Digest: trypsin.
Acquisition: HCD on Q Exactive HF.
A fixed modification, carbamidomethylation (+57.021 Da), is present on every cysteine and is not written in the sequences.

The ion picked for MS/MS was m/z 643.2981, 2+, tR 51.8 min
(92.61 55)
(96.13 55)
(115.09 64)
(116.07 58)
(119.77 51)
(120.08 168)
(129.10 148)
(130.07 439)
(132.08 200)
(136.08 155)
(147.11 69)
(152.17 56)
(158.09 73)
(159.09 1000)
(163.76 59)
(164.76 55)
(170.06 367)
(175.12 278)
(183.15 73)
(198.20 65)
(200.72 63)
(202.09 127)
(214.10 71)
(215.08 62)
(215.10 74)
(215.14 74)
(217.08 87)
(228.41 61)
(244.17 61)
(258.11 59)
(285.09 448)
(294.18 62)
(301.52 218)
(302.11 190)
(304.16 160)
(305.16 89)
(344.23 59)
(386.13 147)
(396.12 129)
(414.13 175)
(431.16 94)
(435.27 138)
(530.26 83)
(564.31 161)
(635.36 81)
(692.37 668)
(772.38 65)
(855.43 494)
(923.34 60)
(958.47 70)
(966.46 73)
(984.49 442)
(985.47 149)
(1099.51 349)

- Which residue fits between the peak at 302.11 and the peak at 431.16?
  A gap of 129.05 fits glutamate (E), residue mass 129.04.

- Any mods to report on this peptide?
  No modification to report.

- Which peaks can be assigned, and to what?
    175.12 y1 +R
  435.27 y3 +LF
  564.31 y4 +E
  635.36 y5 +A
  692.37 y6 +G
  855.43 y7 +Y
  984.49 y8 +E
  1099.51 y9 +D
  302.11 b2 +WD
  431.16 b3 +E
  158.09 y1-NH3
  305.16 y2-NH3
  966.46 y8-H2O
  258.11 int(GAE)
  120.08 imm F
  136.08 imm Y
  159.09 imm W

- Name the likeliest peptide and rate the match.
  WDEYGAELFR - confident, 99%

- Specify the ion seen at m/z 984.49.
  m/z 984.49 is labelled y8, which refers to the last 8 residues (EYGAELFR), charge 1+.